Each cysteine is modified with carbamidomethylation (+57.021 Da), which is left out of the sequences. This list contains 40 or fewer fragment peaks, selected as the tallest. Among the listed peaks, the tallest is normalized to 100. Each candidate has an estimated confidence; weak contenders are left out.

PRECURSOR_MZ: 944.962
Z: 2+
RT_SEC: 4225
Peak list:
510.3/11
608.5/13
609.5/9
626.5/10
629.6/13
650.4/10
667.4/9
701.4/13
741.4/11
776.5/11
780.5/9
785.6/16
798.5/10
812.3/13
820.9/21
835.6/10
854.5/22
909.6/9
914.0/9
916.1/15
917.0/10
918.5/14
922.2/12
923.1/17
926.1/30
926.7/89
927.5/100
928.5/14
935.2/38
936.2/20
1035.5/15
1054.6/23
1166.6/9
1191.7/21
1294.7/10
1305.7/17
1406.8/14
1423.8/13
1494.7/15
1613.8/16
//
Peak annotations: 854.5 y7, 1054.6 y9 +TV, 1191.7 y10 +H, 1305.7 y11 +N, 1406.8 y12 +T, 785.6 y13(2+) +Y, 835.6 b7, 1035.5 b9 +TV, 1166.6 b10 +M, 1294.7 b11 +Q, 1423.8 b12 +E, 1494.7 b13 +A, 776.5 y13-H2O(2+), 918.5 b8-H2O
Peptide candidates:
1) TFAYTNHTVMQEALEK(+6)	99%
Formula: C77[13C]6H127N21O27S
Monoisotopic mass: 1887.9132 Da
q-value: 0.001
Neutral mass: 1887.909 Da
Residues whose order the peaks leave open: T1-A3, T8-V9, L14-K16

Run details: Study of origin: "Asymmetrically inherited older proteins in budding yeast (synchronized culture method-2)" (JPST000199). Derived from Saccharomyces cerevisiae. Experimental condition: run type: fraction series; material: daughter cells; time: one synchronized cell cycle from virgin G1 cells; fraction: 9. The proteins were cleaved with trypsin. Spectra were acquired on LTQ Orbitrap. Low-resolution MS/MS; allow 0.5 m/z on fragment masses.